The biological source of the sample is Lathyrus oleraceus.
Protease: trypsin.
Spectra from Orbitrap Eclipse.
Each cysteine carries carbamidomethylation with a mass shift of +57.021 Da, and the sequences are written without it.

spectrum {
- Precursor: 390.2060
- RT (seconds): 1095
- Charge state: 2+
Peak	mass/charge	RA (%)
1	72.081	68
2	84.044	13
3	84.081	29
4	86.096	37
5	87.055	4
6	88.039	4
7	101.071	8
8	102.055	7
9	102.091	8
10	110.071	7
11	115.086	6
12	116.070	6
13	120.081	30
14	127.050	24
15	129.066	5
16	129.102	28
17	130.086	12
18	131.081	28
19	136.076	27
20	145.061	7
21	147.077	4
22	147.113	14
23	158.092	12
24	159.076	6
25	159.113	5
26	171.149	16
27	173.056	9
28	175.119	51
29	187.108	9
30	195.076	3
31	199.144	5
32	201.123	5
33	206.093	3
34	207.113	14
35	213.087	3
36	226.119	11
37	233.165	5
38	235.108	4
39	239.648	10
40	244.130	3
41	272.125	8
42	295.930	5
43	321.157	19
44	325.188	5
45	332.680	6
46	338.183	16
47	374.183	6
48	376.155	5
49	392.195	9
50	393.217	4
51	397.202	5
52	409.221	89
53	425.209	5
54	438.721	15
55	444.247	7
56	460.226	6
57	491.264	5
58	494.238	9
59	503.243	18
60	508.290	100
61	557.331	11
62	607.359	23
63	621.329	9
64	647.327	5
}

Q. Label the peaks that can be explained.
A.
y1: 175.12
y2: 338.18
y3: 409.22
y4: 508.29
y5: 607.36
b2: 173.06
b3: 272.13
y1-17: 158.09
y2-17: 321.16
y3-17: 392.20
y4-17: 491.26
a2: 145.06
a3: 244.13
internal-VV-28: 171.15
internal-VV: 199.14
internal-AY-28: 207.11
internal-AY: 235.11
imm V: 72.08
imm D: 88.04
imm Y: 136.08

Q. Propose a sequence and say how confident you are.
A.
* GDVVAYR (high, 95%)

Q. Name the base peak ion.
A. The identity of the m/z 508.290 peak is y4: the last 4 residues (VAYR), charge 1+.

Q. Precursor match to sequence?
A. +0.1 ppm, based on a calculated m/z of 390.2060.

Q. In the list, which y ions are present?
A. y1, y2, y3, y4 and y5.

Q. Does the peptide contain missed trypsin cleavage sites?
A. No missed sites.